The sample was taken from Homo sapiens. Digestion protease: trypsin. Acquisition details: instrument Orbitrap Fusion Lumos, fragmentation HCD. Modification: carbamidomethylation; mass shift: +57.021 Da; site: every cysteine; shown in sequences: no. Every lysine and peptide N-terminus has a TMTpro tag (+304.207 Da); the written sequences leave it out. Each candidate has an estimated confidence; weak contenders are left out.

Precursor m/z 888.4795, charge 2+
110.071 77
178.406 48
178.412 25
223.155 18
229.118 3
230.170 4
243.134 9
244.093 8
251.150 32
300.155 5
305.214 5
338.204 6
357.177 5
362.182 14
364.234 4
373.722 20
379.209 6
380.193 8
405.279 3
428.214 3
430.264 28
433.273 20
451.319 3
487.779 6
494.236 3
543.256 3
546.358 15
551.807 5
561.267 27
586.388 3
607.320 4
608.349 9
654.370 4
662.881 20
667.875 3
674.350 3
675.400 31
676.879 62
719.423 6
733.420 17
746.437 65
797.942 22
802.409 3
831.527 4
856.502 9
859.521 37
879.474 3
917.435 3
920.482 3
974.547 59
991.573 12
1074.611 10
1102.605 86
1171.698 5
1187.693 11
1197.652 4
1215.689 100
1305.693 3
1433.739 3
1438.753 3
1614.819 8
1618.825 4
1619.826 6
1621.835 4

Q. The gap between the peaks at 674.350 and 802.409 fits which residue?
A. It works out to 128.059, which fits glutamine (Q) (residue mass 128.059).

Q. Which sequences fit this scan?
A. {"QLEAIDQLHLEY": "very high, 99%"}

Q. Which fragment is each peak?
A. H immonium (110.071), internal-LH-CO (223.155), internal-ID (229.118), internal-LE (243.134), internal-DQ (244.093), internal-LH (251.150), internal-AID (300.155), whole tag (305.214), internal-IDQ (357.177), internal-HLE-H2O (362.182), internal-LHL (364.234), internal-QLH (379.209), internal-HLE (380.193), a1 (405.279), internal-AIDQ (428.214), b1 (433.273), internal-DQLH (494.236), y4-H2O (543.256), b2 (546.358), y4 (561.267), b9-H2O^2+ (667.875), y5 (674.350), b3 (675.400), b9^2+ (676.879), b10^2+ (733.420), b4 (746.437), b11^2+ (797.942), y6 (802.409), a5 (831.527), b5 (859.521), precursor-H2O^2+ (879.474), y7 (917.435), b6 (974.547), a7 (1074.611), b7 (1102.605), a8 (1187.693), b8 (1215.689)

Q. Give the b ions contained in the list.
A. b1, b2, b3, b4, b5, b6, b7, b8, b9, b10 and b11.

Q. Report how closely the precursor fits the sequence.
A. The calculated m/z equals 888.4786; accordingly, the error equals +1.0 ppm.

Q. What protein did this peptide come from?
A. Alpha-actinin-4 (ACTN4, O43707), residues 522 to 533.